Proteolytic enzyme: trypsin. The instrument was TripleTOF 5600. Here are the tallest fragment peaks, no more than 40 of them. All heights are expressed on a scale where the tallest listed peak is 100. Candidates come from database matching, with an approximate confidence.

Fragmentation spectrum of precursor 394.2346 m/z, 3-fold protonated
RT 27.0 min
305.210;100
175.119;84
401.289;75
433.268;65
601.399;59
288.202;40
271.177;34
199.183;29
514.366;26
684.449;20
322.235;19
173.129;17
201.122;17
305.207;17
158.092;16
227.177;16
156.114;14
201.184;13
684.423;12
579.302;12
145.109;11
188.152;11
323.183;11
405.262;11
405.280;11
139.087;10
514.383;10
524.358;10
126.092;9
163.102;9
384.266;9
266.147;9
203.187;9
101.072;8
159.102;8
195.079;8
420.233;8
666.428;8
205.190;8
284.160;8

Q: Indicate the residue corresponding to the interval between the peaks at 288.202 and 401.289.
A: For a gap of 113.087, the match is leucine or isoleucine (L/I), with residue mass 113.084.

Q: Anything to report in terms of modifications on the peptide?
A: Yes: an iTRAQ 8-plex tag on the N-terminus and oxidation on M2.

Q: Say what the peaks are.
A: 175.119 y1 +R | 288.202 y2 +L | 401.289 y3 +L | 514.366 y4 +L | 601.399 y5 +S | 433.268 b1 +[iTRAQ8plex]-Q | 158.092 y1-NH3 | 271.177 y2-NH3 | 384.266 y3-NH3 | 405.280 a1 | 173.129 int SL-CO | 201.122 int SL | 101.072 imm Q | 305.210 tag ion

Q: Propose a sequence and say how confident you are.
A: {"[iTRAQ8plex]-QM[Oxidation]SLLLR": 0.99}

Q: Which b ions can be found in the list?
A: b1.

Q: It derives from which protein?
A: ATP synthase subunit alpha (ATP5F1A, A0ABI7YD11), residues 323 to 329.

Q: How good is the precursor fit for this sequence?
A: The theoretical m/z is 394.2390, which gives an error of -11.2 ppm.

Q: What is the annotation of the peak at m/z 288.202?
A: m/z 288.202 represents y2, namely the last 2 residues (LR), charge 1+.